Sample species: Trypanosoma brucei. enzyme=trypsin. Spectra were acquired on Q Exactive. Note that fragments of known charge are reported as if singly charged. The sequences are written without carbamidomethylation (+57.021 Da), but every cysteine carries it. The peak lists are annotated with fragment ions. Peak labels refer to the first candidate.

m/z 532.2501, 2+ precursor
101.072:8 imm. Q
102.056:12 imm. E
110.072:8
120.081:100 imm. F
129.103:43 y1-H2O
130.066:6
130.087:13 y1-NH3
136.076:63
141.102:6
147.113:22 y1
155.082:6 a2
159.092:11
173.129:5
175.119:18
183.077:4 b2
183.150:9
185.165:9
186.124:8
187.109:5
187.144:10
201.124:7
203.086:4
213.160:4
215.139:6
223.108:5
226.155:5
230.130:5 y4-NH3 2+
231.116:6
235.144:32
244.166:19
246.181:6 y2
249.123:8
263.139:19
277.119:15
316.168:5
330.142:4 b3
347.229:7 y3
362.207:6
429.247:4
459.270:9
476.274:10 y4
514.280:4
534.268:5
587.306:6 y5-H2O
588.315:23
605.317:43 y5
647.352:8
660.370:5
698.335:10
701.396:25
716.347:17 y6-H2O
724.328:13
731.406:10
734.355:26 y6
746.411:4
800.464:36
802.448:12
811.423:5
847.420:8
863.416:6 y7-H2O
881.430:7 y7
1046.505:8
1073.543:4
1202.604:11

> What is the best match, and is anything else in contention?
1) (-17.03)-QAFEEETVK	99%

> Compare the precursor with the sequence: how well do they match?
The m/z should be 532.2508 in theory, so the error is -1.2 ppm.

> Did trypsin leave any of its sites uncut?
The peptide contains none.